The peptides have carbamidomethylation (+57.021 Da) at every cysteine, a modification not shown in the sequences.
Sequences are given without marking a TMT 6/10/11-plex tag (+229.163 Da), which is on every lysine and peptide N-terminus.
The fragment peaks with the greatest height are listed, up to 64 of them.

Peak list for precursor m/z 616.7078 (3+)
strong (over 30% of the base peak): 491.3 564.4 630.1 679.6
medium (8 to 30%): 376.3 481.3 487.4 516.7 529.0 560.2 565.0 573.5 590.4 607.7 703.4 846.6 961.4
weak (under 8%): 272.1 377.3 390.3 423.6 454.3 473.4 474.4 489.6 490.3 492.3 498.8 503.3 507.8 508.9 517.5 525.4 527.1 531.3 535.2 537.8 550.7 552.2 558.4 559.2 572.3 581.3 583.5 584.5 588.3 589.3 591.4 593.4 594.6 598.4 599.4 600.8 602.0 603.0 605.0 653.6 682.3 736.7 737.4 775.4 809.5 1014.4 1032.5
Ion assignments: 679.6 = b11++, 564.4 = b9-H2O++, 630.1 = b10++, 491.3 = y2, 590.4 = y3, 573.5 = b9++, 376.3 = y1, 529.0 = b8-H2O++, 703.4 = y4, 487.4 = b7++, 572.3 = y3-H2O, 492.3 = y2 isotope, 591.4 = y3 isotope
Candidate: M[Oxidation]SPLSIVTALVDK
Posterior probability: 0.99
Also possible: none
Mods: oxidation on M1; Elemental formula: C77[13C]8H148N16[15N]2O24S; Calculated monoisotopic mass: 1847.0844 Da; Mass error: +9.3 ppm; Source protein: Acyl-coenzyme A thioesterase 9, mitochondrial (ACOT9, Q9Y305); Organism: Homo sapiens; Measured neutral mass: 1847.102 Da

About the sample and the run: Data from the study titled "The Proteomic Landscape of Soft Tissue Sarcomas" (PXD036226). Organism of origin: Homo sapiens. Conditions of this sample: material: formalin-fixed paraffin-embedded tumour tissue; clinical group: soft tissue sarcoma; mixed: 10 sarcoma patient samples plus pooled reference; fraction: high-pH fraction 05. Digest: trypsin. Mass spectrometer Orbitrap Fusion Lumos, fragmentation CID. Fragments were measured at unit resolution, so match them within 0.5 m/z.